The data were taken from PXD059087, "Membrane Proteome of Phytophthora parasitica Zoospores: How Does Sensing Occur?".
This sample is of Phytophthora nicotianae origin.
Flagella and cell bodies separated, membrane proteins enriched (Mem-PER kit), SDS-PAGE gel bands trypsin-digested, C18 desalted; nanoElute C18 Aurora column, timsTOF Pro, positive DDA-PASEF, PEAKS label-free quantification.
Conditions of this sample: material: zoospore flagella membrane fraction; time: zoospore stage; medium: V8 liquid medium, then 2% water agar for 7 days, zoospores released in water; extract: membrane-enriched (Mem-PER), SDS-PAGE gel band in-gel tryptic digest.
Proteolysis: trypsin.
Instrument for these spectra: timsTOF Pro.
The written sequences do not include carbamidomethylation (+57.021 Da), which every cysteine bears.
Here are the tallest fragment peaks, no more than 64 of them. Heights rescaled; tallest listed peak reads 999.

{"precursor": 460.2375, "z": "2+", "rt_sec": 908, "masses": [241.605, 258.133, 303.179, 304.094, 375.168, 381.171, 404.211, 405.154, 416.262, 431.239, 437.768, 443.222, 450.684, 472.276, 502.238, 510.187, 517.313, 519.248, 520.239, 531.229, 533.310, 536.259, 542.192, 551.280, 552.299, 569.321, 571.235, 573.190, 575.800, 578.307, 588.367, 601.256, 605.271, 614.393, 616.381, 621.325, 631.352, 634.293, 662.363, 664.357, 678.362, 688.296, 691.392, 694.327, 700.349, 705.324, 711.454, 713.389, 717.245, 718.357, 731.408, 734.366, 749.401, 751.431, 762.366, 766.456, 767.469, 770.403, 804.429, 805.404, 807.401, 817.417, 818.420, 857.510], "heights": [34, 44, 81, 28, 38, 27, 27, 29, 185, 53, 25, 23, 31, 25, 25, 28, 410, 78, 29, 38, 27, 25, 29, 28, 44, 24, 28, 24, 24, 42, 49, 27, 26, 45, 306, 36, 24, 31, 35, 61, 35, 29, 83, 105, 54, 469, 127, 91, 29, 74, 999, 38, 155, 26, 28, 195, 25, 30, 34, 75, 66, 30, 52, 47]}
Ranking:
1) GMDVTLQR - 0.98
Modifications: none
Matched intensity: 39%
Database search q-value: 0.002
Observed mass: 918.460 Da
Order not shown by the fragments: G1-M2, Q7-R8
Labelled peaks: 303.179: y2; 416.262: y3; 517.313: y4; 616.381: y5; 731.408: y6; 304.094: b3